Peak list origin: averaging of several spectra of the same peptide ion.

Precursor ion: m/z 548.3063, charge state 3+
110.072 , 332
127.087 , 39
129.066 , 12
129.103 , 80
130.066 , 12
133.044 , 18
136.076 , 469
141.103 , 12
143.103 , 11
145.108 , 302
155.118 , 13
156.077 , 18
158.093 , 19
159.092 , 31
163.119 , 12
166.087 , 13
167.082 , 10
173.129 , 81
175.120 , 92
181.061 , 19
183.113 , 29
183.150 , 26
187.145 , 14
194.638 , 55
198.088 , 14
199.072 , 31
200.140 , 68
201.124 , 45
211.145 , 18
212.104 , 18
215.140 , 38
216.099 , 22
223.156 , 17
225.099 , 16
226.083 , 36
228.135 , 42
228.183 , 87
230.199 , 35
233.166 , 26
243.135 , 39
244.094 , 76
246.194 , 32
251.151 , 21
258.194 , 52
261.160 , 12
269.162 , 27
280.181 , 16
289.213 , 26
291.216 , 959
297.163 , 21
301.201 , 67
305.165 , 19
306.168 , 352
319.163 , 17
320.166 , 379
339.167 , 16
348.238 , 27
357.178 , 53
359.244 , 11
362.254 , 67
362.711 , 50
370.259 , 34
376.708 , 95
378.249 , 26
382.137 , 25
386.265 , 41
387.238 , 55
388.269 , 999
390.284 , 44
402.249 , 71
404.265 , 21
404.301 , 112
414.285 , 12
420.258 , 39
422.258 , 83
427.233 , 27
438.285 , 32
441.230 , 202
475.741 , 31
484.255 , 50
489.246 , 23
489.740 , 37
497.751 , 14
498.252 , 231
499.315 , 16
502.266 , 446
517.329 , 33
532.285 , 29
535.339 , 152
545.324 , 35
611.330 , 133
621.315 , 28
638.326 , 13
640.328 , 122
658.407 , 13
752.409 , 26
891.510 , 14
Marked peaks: y1 +K[iTRAQ4plex] 291.216 | y2 +P 388.269 | y2^2 194.638 | y3 +F 535.339 | y6 +ENI 891.510 | b1 +[iTRAQ4plex]-L 258.194 | b2 +E 387.238 | b3 +D 502.266 | b4^2 +H 320.166 | b5 +I 752.409 | b5^2 376.708 | b6^2 +E 441.230 | b7^2 +N 498.252 | y2-H2O 370.259 | y3-H2O 517.329 | b3-H2O 484.255 | b4-H2O 621.315 | b7-H2O^2 489.246 | b7-NH3^2 489.740 | a1 230.199 | a2 359.244 | internal NI-CO 200.140 | internal IE-CO 215.140 | internal EN-CO 216.099 | internal HI-CO 223.156 | internal EN-H2O 226.083 | internal NI 228.135 | internal IF-CO 233.166 | internal IE 243.135 | internal EN 244.094 | internal HI 251.151 | internal IF 261.160 | internal IEN-H2O 339.167 | internal IEN 357.178 | internal EDH 382.137 | immonium H 110.072 | tag ion 145.108
ID: [iTRAQ4plex]-LEDHIENIFPK[iTRAQ4plex] (confidence 0.99)
Modified residues: an iTRAQ 4-plex tag on the N-terminus and an iTRAQ 4-plex tag on K11 | Molecular formula: C70[13C]6H119N17[15N]2O21 | Calculated monoisotopic mass: 1641.8970 Da | Matched intensity: 64% | Bond coverage: 10 of 10 | Residues whose order the peaks leave open: none

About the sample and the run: Species: Plasmodium falciparum. The technique used to fragment the peptides was HCD.